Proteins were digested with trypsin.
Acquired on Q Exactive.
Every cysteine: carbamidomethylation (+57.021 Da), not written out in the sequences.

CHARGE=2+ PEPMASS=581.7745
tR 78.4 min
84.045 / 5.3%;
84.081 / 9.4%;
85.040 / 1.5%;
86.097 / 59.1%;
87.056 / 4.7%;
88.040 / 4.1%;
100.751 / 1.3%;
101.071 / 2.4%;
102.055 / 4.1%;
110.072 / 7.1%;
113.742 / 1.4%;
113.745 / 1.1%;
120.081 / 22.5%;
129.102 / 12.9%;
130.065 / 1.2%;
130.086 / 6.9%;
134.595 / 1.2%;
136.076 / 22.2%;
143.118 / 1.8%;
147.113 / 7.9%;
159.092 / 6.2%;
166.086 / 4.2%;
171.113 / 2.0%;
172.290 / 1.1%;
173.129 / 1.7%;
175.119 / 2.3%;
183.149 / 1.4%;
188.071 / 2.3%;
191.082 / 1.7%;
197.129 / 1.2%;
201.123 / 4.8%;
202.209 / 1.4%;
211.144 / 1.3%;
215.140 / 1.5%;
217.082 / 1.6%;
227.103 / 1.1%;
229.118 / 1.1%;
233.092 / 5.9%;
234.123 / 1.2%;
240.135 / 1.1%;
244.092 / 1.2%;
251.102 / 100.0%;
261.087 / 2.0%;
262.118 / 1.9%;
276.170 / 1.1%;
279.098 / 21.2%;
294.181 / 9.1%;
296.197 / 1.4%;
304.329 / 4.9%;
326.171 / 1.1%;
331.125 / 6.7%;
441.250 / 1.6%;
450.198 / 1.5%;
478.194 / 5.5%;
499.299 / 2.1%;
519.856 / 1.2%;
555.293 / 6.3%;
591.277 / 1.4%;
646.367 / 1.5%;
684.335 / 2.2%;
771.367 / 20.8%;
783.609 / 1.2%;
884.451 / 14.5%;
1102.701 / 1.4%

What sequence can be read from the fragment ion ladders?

Precursor m/z 581.7745 at 2+ works out to 1161.534 Da neutral mass.

With water plus a proton (19.018) as the starting point, the y ladder from the C-terminus reads:
y1 147.113: +128.095 = K
y2 294.181: +147.068 = F
y3 441.250: +147.069 = F
y4 555.293: +114.043 = N
y5 684.335: +129.042 = E
y6 771.367: +87.032 = S
y7 884.451: +113.084 = L/I
Delta mass, final y ion to intact peptide (MH+): 278.09 = possibly D + Y, or F + M, or M + M(+15.99)

What the steps support is <278.09>LSENFFK; they leave the rest open. L = Leu or Ile.

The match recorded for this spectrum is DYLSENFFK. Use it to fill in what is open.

The gap of 278.09 is DY, calculated 278.090.
Its calculated mass is 1161.534 Da, and the precursor gives 1161.534.

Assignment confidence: very high
Marked peaks: {"251.102": "a2", "86.097": "L/I immonium", "120.081": "F immonium", "136.076": "Y immonium", "279.098": "b2", "771.367": "y6", "884.451": "y7", "129.102": "y1-H2O", "84.081": "K-NH3 immonium", "294.181": "y2", "147.113": "y1", "130.086": "y1-NH3", "331.125": "SEN internal", "555.293": "y4", "478.194": "SENF internal", "84.045": "E-H2O immonium", "201.123": "LS internal", "87.056": "N immonium", "102.055": "E immonium", "88.040": "a1", "684.335": "y5", "261.087": "b2-H2O", "262.118": "NF internal", "173.129": "LS-CO internal", "441.250": "y3", "217.082": "SE internal", "244.092": "EN internal", "234.123": "NF-CO internal", "276.170": "y2-H2O"}